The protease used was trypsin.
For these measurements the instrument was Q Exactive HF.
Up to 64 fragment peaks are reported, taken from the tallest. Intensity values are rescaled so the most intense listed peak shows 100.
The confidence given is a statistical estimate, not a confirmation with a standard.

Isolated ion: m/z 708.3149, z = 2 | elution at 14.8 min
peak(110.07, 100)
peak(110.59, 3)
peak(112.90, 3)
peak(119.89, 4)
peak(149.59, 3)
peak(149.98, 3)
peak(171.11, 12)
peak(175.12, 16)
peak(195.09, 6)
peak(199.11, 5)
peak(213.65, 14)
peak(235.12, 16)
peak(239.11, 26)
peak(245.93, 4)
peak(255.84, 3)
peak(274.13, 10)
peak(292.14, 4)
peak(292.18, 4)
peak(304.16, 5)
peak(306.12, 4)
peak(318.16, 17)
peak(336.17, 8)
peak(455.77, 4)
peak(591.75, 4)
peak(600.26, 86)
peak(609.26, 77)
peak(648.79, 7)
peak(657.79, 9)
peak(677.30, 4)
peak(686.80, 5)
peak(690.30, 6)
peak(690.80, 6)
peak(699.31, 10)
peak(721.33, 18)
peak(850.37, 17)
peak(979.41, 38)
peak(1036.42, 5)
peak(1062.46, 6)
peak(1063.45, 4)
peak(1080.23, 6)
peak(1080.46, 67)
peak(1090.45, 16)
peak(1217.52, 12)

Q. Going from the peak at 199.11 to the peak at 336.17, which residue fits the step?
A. The gap equals 137.06 and corresponds to histidine (H), which has a residue mass of 137.06.

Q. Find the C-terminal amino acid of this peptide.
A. Arginine, symbol R.

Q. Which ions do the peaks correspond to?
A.
m/z 110.07: Imm-H
m/z 600.26: y10-H2O^2
m/z 609.26: y10^2
m/z 1080.46: y9
m/z 979.41: y8
m/z 239.11: int(HT)
m/z 721.33: y6
m/z 850.37: y7
m/z 318.16: b3-H2O
m/z 175.12: y1
m/z 235.12: int(PH)
m/z 1217.52: y10
m/z 171.11: a2
m/z 699.31: precursor-H2O^2
m/z 657.79: y11^2
m/z 336.17: b3
m/z 648.79: y11-H2O^2
m/z 1062.46: y9-H2O
m/z 199.11: b2
m/z 677.30: b6-H2O

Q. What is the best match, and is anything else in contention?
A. TPHTEEGC[+57.0215]LSER 99%

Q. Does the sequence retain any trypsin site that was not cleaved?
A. None were missed.

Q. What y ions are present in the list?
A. y1, y6, y7, y8, y9, y10 and y11.